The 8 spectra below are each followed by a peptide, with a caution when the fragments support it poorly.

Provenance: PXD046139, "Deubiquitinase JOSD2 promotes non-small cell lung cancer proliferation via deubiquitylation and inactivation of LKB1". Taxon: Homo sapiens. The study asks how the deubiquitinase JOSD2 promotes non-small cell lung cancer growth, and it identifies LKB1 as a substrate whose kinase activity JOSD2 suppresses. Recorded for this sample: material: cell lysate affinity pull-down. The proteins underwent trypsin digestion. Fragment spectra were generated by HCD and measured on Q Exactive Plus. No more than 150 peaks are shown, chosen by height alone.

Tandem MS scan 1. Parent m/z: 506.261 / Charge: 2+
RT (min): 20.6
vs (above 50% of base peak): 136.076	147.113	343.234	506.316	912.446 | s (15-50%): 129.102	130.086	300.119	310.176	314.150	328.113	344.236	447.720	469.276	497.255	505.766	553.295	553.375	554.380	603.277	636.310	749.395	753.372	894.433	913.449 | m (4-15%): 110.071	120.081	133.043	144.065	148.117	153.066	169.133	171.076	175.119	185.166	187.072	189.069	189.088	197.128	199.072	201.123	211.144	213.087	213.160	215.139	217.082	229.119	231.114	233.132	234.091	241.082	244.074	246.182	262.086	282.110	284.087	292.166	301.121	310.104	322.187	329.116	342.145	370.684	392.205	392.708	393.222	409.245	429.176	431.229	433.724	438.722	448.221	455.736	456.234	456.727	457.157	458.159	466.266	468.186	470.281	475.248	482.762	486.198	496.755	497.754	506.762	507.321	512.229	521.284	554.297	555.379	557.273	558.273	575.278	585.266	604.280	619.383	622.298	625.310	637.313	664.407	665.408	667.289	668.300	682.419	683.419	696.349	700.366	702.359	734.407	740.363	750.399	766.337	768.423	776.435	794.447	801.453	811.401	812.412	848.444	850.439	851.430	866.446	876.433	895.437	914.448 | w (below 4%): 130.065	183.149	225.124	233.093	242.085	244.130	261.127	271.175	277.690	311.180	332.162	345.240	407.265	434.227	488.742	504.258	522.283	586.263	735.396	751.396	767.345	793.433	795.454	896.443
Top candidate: VET(-h2o)FSGVYK
Match confidence: very likely
Explained peaks: 912.446 = y8, 147.113 = y1, 136.076 = imm. Y, 913.449 = y8 13C, 129.102 = y1-18, 310.176 = y2, 130.086 = y1-17, 894.433 = y8-18, 553.295 = y5, 447.720 = y8-18^2, 603.277 = b6, 497.255 = precursor-18^2, 466.266 = y4, 392.205 = y7^2, 895.437 = y8-18 13C, 120.081 = imm. F, 585.266 = b6-18, 448.221 = y8-18^2 13C, 201.123 = a2, 700.366 = y6, 409.245 = y3, 575.278 = a6, 456.727 = y8^2, 497.754 = precursor-18^2 13C, 392.708 = y7^2 13C, 914.448 = y8 13C2, 148.117 = y1 13C, 229.119 = b2, 292.166 = y2-18, 554.297 = y5 13C, 604.280 = b6 13C, 225.124 = y4-17^2, 896.443 = y8-18 13C2, 311.180 = y2 13C, 244.130 = int(SGV)

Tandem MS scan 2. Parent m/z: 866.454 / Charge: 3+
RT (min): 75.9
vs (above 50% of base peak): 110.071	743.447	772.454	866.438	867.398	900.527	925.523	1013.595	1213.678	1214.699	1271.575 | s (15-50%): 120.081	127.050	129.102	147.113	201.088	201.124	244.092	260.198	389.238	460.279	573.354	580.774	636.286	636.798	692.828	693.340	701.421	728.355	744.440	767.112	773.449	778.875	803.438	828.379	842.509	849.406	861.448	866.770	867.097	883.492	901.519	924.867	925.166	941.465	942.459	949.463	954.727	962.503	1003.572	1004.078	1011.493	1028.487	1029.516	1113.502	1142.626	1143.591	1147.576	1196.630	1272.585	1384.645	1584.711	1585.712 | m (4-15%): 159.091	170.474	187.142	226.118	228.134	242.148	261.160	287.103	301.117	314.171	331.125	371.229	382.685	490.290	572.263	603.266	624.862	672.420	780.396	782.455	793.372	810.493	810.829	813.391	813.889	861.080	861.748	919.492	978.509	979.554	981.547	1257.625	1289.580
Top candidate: KLEGDST(-h2o)DLSDQIAELQAQIAELK
Match confidence: long shot
Alternative assignments: KLEGD(-h2o)STDLSDQIAELQAQIAELK, long shot; KLEGDSTD(-h2o)LSDQIAELQAQIAELK, long shot; KLEGDS(-h2o)TDLSDQIAELQAQIAELK, long shot
Same sequence; the site is what is uncertain.
Explained peaks, taking the likeliest candidate: 1271.575 = b12, 1213.678 = y11, 772.454 = y7, 900.527 = y8, 1013.595 = y9, 129.102 = y1-18, 941.465 = b9, 1142.626 = y10, 460.279 = y4, 1272.585 = b12 13C, 147.113 = y1, 701.421 = y6, 1028.487 = b10, 1584.711 = b15, 636.286 = b12^2, 201.088 = int(AE), 828.379 = b8, 573.354 = y5, 1384.645 = b13, 389.238 = y3, 728.355 = b14^2, 260.198 = y2, 883.492 = y8-17, 1196.630 = y11-17, 849.406 = b16^2, 244.092 = int(DQ), 692.828 = b13^2, 201.124 = int(LS), 1585.712 = b15 13C, 314.171 = int(IAE), 572.263 = b11^2, 331.125 = int(SDQ), 242.148 = int(QI), 371.229 = b3

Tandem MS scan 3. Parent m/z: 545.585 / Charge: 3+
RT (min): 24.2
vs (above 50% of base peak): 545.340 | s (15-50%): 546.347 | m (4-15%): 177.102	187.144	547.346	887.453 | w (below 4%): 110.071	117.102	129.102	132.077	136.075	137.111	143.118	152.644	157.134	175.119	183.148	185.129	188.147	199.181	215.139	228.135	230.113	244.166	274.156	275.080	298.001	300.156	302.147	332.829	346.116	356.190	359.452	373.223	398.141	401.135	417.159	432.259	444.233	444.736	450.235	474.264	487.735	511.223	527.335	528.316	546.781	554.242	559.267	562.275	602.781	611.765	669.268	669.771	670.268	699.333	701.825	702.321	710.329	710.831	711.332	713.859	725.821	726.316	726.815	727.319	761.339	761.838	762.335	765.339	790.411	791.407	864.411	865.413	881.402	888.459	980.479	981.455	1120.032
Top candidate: IAIDDC(cam)TFHQC(cam)VR
Match confidence: near certain
Explained peaks: 669.268 = y10^2, 175.119 = y1, 725.821 = y11^2, 726.316 = y11^2 13C, 157.134 = a2, 761.838 = y12^2 13C, 761.339 = y12^2, 726.815 = y11^2 13C2, 669.771 = y10^2 13C, 110.071 = imm. H, 699.333 = y5, 562.275 = y4, 727.319 = y11^2 13C3, 185.129 = b2, 762.335 = y12^2 13C2, 670.268 = y10^2 13C2, 554.242 = y8^2, 611.765 = y9^2

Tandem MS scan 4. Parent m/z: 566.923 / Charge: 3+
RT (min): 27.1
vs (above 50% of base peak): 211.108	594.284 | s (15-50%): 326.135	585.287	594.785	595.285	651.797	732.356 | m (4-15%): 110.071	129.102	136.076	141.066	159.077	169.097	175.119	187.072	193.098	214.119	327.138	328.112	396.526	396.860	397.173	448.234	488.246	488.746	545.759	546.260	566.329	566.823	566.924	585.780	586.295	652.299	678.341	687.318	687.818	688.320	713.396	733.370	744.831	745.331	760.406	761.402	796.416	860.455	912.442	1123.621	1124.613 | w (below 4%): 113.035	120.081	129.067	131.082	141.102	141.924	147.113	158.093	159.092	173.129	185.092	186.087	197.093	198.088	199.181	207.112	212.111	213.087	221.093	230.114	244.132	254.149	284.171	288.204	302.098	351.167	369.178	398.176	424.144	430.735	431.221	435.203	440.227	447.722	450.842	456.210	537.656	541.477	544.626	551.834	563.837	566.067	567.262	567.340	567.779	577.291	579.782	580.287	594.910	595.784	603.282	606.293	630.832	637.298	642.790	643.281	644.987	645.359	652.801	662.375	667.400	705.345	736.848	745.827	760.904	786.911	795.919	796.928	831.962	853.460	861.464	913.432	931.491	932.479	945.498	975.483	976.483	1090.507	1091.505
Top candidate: LN(-nh3)DADPDDKFHC(cam)LR
Match confidence: likely
Explained peaks: 594.284 = y9^2, 211.108 = b2, 594.785 = y9^2 13C, 326.135 = b3, 595.285 = y9^2 13C2, 585.287 = y4, 651.797 = y10^2, 732.356 = y5, 488.246 = y7^2, 687.318 = y11^2, 397.173 = b4, 652.299 = y10^2 13C, 545.759 = y8^2, 744.831 = y12^2, 110.071 = imm. H, 745.331 = y12^2 13C, 687.818 = y11^2 13C, 328.112 = int(DPD), 586.295 = y4 13C, 175.119 = y1, 327.138 = b3 13C, 448.234 = y3, 860.455 = y6, 193.098 = b2-18, 187.072 = int(DA), 688.320 = y11^2 13C2, 488.746 = y7^2 13C, 566.924 = precursor^3, 546.260 = y8^2 13C, 159.077 = int(DA-28), 212.111 = b2 13C, 456.210 = int(PDDK), 369.178 = a4, 975.483 = y7, 430.735 = y6^2, 1090.507 = y8, 288.204 = y2, 158.093 = y1-17, 652.801 = y10^2 13C2, 603.282 = int(PDDKF), 120.081 = imm. F, 302.098 = int(DAD), 595.784 = y9^2 13C3, 643.281 = y10-17^2, 976.483 = y7 13C, 185.092 = int(DP-28), 567.262 = precursor^3 13C, 1091.505 = y8 13C, 642.790 = y10-18^2, 745.827 = y12^2 13C2, 861.464 = y6 13C, 213.087 = int(DP), 398.176 = b4 13C, 244.132 = int(DK)

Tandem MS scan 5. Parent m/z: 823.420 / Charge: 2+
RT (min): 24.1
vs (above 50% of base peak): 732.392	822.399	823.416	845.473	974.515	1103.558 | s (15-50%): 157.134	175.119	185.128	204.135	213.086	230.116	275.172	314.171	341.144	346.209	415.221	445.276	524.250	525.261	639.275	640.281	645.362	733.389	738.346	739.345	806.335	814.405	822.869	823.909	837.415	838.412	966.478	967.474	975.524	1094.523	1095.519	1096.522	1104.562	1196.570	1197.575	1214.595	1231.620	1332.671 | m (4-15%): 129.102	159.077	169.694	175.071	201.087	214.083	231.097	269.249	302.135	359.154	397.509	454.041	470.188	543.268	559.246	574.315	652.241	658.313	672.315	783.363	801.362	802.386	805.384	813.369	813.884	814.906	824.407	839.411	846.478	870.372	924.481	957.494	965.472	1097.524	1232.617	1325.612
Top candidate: unknown

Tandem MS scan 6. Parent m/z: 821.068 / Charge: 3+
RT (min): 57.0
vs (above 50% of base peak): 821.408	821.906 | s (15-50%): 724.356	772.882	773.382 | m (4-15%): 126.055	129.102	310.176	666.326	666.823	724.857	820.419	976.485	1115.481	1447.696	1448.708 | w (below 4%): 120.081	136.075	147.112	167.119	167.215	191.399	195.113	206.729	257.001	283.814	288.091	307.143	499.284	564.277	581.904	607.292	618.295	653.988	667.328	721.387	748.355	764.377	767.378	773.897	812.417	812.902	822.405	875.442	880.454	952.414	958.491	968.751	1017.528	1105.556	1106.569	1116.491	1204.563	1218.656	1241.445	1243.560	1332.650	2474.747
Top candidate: KVN(deam)GVPQYAFLQYC(cam)DIASVC(cam)K
Match confidence: likely
Explained peaks: 1115.481 = y9, 129.102 = y1-18, 952.414 = y8, 1105.556 = b10, 958.491 = b9, 307.143 = y2, 136.075 = imm. Y, 1243.560 = y10, 1116.491 = y9 13C, 147.112 = y1, 499.284 = b5, 564.277 = y5, 1106.569 = b10 13C, 1218.656 = b11, 120.081 = imm. F

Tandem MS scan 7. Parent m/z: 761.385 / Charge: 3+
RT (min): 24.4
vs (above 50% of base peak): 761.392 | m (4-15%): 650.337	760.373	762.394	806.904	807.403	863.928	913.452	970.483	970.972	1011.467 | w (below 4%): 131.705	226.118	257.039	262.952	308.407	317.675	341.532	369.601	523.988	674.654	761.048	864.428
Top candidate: GSVVNVNPTN(deam)TRPQSDTPEIR
Match confidence: very likely
Explained peaks: 761.392 = precursor^3, 863.928 = y15^2, 650.337 = y11^2, 807.403 = y14^2 13C, 806.904 = y14^2, 913.452 = y16^2, 970.483 = y17^2, 864.428 = y15^2 13C, 226.118 = b3-18

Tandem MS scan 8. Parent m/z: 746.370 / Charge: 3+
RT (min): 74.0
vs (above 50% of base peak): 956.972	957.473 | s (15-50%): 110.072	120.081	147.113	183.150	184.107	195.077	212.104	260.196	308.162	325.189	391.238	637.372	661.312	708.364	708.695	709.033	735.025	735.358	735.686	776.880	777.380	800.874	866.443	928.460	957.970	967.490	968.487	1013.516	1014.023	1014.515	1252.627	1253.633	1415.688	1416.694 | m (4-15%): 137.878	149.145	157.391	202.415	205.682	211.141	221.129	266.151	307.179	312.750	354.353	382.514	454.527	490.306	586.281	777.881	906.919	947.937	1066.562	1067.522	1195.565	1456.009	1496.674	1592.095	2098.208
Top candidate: NPLGGFVHYGEVTNDFVMLK
Match confidence: near certain
Explained peaks: 957.473 = y17^2 13C, 956.972 = y17^2, 1252.627 = y11, 325.189 = b3, 957.970 = y17^2 13C2, 1415.688 = y12, 1014.023 = y18^2 13C, 967.490 = y8, 110.072 = imm. H, 308.162 = b3-17, 708.695 = y19^3 13C, 1253.633 = y11 13C, 212.104 = b2, 928.460 = y16^2, 708.364 = y19^3, 968.487 = y8 13C, 147.113 = y1, 1416.694 = y12 13C, 391.238 = y3, 866.443 = y7, 260.196 = y2, 120.081 = imm. F, 637.372 = y5, 777.380 = y13^2 13C, 776.880 = y13^2, 709.033 = y19^3 13C2, 1013.516 = y18^2, 800.874 = b15^2, 184.107 = a2, 195.077 = b2-17, 777.881 = y13^2 13C2, 1066.562 = y9, 490.306 = y4, 307.179 = b3-18, 586.281 = b11^2